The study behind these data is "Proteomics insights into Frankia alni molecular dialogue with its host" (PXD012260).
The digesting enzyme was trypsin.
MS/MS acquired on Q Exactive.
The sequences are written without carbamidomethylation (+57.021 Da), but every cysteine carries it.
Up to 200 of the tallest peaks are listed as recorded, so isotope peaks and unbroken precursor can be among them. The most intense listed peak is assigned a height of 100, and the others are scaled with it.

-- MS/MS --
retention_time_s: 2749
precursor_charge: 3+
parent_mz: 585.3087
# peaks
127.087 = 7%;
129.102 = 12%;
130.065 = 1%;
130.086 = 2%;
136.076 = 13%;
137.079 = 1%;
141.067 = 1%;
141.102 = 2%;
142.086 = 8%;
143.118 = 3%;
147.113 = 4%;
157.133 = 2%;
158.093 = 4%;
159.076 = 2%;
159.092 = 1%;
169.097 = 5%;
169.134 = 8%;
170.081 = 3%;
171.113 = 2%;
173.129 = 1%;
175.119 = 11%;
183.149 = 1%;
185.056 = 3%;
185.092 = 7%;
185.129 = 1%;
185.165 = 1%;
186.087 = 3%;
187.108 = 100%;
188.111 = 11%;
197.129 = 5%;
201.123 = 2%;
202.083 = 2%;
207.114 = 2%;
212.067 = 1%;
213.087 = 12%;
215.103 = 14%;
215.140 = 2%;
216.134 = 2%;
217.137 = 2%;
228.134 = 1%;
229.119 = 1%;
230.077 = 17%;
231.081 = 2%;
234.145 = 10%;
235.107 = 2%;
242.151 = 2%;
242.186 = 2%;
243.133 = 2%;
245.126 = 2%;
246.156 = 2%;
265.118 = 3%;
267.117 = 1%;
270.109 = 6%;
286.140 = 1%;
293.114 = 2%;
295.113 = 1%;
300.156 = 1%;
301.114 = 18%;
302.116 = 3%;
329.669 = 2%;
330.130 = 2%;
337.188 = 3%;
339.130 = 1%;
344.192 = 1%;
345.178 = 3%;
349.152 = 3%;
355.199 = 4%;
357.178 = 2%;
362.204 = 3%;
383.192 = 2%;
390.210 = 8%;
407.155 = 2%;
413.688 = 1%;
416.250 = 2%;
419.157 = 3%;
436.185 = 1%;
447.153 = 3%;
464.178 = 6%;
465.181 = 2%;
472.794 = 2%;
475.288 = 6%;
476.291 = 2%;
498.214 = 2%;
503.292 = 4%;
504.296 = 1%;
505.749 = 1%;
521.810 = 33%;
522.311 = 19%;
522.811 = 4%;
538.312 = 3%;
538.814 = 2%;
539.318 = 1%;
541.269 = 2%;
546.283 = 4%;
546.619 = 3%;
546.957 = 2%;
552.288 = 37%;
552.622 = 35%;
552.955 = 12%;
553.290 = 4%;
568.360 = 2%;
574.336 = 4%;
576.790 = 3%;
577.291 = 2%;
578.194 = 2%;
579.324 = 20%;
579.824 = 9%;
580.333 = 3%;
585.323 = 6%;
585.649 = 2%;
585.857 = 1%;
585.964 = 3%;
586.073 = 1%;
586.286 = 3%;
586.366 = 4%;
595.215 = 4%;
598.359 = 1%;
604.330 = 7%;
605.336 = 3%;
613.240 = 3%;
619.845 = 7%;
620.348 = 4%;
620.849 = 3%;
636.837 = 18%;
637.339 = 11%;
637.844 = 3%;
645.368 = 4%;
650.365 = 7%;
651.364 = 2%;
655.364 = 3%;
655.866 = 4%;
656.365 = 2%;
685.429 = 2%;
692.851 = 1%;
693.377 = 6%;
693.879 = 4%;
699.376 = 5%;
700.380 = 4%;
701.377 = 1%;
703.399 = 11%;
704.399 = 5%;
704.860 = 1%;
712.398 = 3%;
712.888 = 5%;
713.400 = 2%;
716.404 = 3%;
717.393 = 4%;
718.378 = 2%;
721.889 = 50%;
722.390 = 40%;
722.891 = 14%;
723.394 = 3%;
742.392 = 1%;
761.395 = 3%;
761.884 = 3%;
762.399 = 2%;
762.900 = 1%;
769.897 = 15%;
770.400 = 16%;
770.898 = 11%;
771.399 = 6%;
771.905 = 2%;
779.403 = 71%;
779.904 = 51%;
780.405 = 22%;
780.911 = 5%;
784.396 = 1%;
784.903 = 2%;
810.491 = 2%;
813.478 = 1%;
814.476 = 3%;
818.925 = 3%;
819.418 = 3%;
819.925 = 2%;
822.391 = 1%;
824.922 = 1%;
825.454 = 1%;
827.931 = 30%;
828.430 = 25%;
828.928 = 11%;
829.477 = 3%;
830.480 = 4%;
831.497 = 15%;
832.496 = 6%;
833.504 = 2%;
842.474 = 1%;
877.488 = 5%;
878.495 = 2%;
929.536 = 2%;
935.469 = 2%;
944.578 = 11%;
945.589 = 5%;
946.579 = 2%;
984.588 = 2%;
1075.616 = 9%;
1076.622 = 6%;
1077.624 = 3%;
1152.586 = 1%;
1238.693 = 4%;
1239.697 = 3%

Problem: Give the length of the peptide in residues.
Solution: Its length is 18 residues.

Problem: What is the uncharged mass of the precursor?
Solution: Neutral mass = 3 × (m/z − 1.00728) = 1752.904 Da.

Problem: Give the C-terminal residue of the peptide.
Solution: R = arginine.

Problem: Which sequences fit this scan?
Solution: VPDGLDDGRLAAAIGASR
Conf.: 99%

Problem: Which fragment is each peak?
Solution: 175.12 is y1+ +R, 390.21 is y4+ +GAS, 503.29 is y5+ +I, 574.34 is y6+ +A, 645.37 is y7+ +A, 716.40 is y8+ +A, 521.81 is y11++ +GRL, 579.32 is y12++ +D, 636.84 is y13++ +D, 693.38 is y14++ +L, 721.89 is y15++ +G, 779.40 is y16++ +D, 827.93 is y17++ +P, 552.29 is y17+++, 197.13 is b2+ +VP, 158.09 is y1-NH3+, 245.13 is y2-NH3+, 699.38 is y8-NH3+, 712.89 is y15-H2O++, 770.40 is y16-H2O++, 818.93 is y17-H2O++, 546.28 is b11-H2O++, 169.13 is a2+, 242.15 is internal AIG, 270.11 is internal PDG, 286.14 is internal DGL, 383.19 is internal PDGL, 504.30 is y5+ iso1, 522.31 is y11++ iso1, 522.81 is y11++ iso2, 552.62 is y17+++ iso1, 552.96 is y17+++ iso2, 553.29 is y17+++ iso3, 579.82 is y12++ iso1, 637.34 is y13++ iso1, 637.84 is y13++ iso2, 693.88 is y14++ iso1, 700.38 is y8-NH3+ iso1, 701.38 is y8-NH3+ iso2, 722.39 is y15++ iso1, 722.89 is y15++ iso2, 723.39 is y15++ iso3, 770.90 is y16-H2O++ iso1, 771.40 is y16-H2O++ iso2, 771.91 is y16-H2O++ iso3, 779.90 is y16++ iso1, 780.41 is y16++ iso2, 780.91 is y16++ iso3, 828.43 is y17++ iso1, 828.93 is y17++ iso2